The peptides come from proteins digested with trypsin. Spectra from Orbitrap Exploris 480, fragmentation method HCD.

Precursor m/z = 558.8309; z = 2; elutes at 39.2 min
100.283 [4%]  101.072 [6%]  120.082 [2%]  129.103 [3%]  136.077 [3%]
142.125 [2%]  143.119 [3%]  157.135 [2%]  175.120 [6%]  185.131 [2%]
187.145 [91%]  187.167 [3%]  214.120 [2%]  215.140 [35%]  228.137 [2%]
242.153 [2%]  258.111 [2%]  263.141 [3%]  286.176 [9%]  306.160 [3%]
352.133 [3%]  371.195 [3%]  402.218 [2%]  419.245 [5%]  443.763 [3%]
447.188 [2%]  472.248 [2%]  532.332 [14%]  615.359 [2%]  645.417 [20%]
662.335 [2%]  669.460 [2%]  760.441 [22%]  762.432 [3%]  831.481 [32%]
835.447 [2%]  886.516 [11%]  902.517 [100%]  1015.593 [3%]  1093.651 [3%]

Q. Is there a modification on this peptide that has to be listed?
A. The answer is no.

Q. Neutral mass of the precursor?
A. 1115.647 Da, from (m/z − 1.00728) × 2.

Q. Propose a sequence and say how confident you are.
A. TLAADILLMR - 0.99

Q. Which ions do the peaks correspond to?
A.
902.517,y8
187.145,a2
215.140,b2
831.481,y7
760.441,y6
645.417,y5
532.332,y4
286.176,b3
175.120,y1
419.245,y3
306.160,y2
1015.593,y9
371.195,internal-LAAD
472.248,b5
157.135,internal-LA-CO
258.111,internal-AAD
185.131,internal-LA
402.218,y3-NH3

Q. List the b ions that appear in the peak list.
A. b2, b3 and b5.

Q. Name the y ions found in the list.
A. y1, y2, y3, y4, y5, y6, y7, y8 and y9.